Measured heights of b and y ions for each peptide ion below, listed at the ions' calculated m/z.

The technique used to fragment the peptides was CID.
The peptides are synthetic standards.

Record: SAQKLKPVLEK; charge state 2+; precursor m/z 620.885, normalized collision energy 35
264.661(1)(b5++) 276.155(17)(y2)
287.135(14)(b3) 293.184(2)(y5++)
357.231(4)(y6++) 377.235(2)(b7++)
389.239(30)(y3) 415.230(19)(b4)
477.821(15)(y8++) 483.311(16)(b9++)
488.308(16)(y4) 528.314(69)(b5)
541.850(34)(y9++) 547.832(32)(b10++)
577.369(36)(y10++) 585.361(100)(y5)
656.409(18)(b6) 713.456(70)(y6)
753.462(4)(b7) 826.540(97)(y7)
852.530(25)(b8) 954.635(40)(y8)
965.614(37)(b9) 1082.693(3)(y9)
1094.657(49)(b10) 1153.730(1)(y10)

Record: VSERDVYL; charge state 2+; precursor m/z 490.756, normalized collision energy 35
187.108(4)(b2) 295.165(64)(y2)
316.150(1)(b3) 333.184(1)(y5++)
343.677(2)(b6++) 394.234(2)(y3)
397.706(1)(y6++) 425.209(43)(b7++)
441.222(2)(y7++) 472.251(5)(b4)
509.261(1)(y4) 587.278(7)(b5)
665.362(4)(y5) 686.347(100)(b6)
794.404(13)(y6) 849.410(88)(b7)
881.436(8)(y7)

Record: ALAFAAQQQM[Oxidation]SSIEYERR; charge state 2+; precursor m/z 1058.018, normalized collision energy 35
331.220(49)(y2) 403.234(3)(b4)
460.263(7)(y3) 474.271(10)(b5)
545.308(15)(b6) 623.326(100)(y4)
657.809(2)(y10++) 673.367(25)(b7)
721.838(5)(y11++) 752.369(12)(y5)
801.425(29)(b8) 821.386(4)(y13++)
856.905(18)(y14++) 865.453(12)(y6)
929.484(28)(b9) 930.439(17)(y15++)
952.485(20)(y7) 965.957(16)(y16++)
970.962(6)(b17++) 1022.499(43)(y17++)
1039.517(71)(y8) 1076.519(5)(b10)
1163.551(10)(b11) 1186.552(7)(y9)
1250.583(9)(b12) 1314.611(7)(y10)
1363.667(6)(b13) 1442.669(1)(y11)
1492.710(34)(b14) 1570.728(3)(y12)
1641.765(1)(y13) 1655.773(9)(b15)
1712.802(1)(y14) 1784.816(20)(b16)
1859.870(2)(y15) 1940.917(17)(b17)

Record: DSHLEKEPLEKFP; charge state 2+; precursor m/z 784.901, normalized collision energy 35
263.139(2)(y2) 340.125(4)(b3)
391.234(2)(y3) 420.198(1)(b7++)
430.232(1)(y7++) 453.209(4)(b4)
494.279(1)(y8++) 520.277(1)(y4)
525.267(1)(b9++) 582.252(5)(b5)
589.788(3)(b10++) 615.342(4)(y10++)
633.361(3)(y5) 653.836(16)(b11++)
683.872(6)(y11++) 710.347(7)(b6)
727.370(100)(b12++) 727.388(100)(y12++)
730.413(8)(y6) 839.389(12)(b7)
859.456(1)(y7) 936.442(1)(b8)
987.551(3)(y8) 1049.526(3)(b9)
1116.594(3)(y9) 1178.569(7)(b10)
1229.678(1)(y10) 1306.664(5)(b11)
1366.737(1)(y11) 1453.732(1)(b12)
1453.769(1)(y12)

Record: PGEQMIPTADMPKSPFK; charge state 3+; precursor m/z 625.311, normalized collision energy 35
196.121(1)(y3++) 284.124(25)(b3)
294.181(6)(y2) 303.684(2)(y5++)
352.211(15)(y6++) 391.234(20)(y3)
412.183(16)(b4) 417.731(25)(y7++)
475.244(7)(y8++) 478.266(27)(y4)
543.223(29)(b5) 561.287(34)(y10++)
606.361(91)(y5) 609.813(100)(y11++)
656.307(55)(b6) 666.355(32)(y12++)
698.834(6)(b13++) 703.414(60)(y6)
731.875(18)(y13++) 753.360(9)(b7)
795.905(10)(y14++) 834.454(11)(y7)
854.408(12)(b8) 860.426(21)(y15++)
864.410(28)(b16++) 888.937(41)(y16++)
925.445(6)(b9) 949.481(18)(y8)
1020.518(6)(y9) 1040.472(25)(b10)
1121.566(6)(y10) 1171.512(2)(b11)
1218.619(21)(y11) 1483.692(1)(b14)

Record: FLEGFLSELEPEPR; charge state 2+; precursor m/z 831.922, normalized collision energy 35
261.160(2)(b2) 272.172(17)(y2)
390.202(2)(b3) 401.214(3)(y3)
435.222(1)(y7++) 447.224(2)(b4)
498.267(100)(y4) 535.280(1)(y9++)
594.292(8)(b5) 608.814(1)(y10++)
627.310(59)(y5) 637.325(1)(y11++)
701.846(8)(y12++) 707.376(18)(b6)
740.394(28)(y6) 758.388(4)(y13++)
794.408(7)(b7) 869.436(19)(y7)
923.451(15)(b8) 956.468(59)(y8)
1036.535(34)(b9) 1069.552(36)(y9)
1165.578(66)(b10) 1216.621(6)(y10)
1262.630(2)(b11) 1273.642(15)(y11)
1391.673(8)(b12) 1402.685(6)(y12)
1488.726(1)(b13) 1515.769(1)(y13)

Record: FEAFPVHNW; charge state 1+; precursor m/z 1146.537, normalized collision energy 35
319.140(1)(y2) 348.155(1)(b3)
456.199(36)(y3) 495.224(2)(b4)
555.267(2)(y4) 592.277(2)(b5)
652.320(100)(y5) 691.345(5)(b6)
799.389(27)(y6) 828.404(58)(b7)
870.426(34)(y7) 942.447(70)(b8)
999.468(1)(y8)

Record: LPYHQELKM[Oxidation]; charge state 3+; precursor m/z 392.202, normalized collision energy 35
166.053(6)(y1) 204.120(1)(y3++)
211.144(6)(b2) 256.137(1)(b4++)
294.148(3)(y2) 332.670(4)(y5++)
374.207(3)(b3) 384.687(1)(b6++)
401.200(6)(y6++) 407.232(5)(y3)
441.229(1)(b7++) 482.731(87)(y7++)
505.277(3)(b8++) 511.266(6)(b4)
531.258(100)(y8++) 536.275(3)(y4)
639.325(1)(b5) 664.333(3)(y5)
768.367(2)(b6) 801.392(2)(y6)
881.452(1)(b7) 964.456(1)(y7)

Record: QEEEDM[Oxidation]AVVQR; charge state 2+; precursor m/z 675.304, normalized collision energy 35
258.108(3)(b2) 303.178(32)(y2)
360.197(1)(y6++) 387.151(2)(b3)
402.246(100)(y3) 417.711(1)(y7++)
482.232(2)(y8++) 501.314(21)(y4)
516.194(3)(b4) 546.753(5)(y9++)
572.352(19)(y5) 611.274(2)(y10++)
631.221(6)(b5) 719.387(15)(y6)
778.256(2)(b6) 834.414(19)(y7)
849.293(3)(b7) 948.362(15)(b8)
963.456(9)(y8) 1047.430(8)(b9)
1092.499(12)(y9) 1175.489(3)(b10)
1221.542(1)(y10)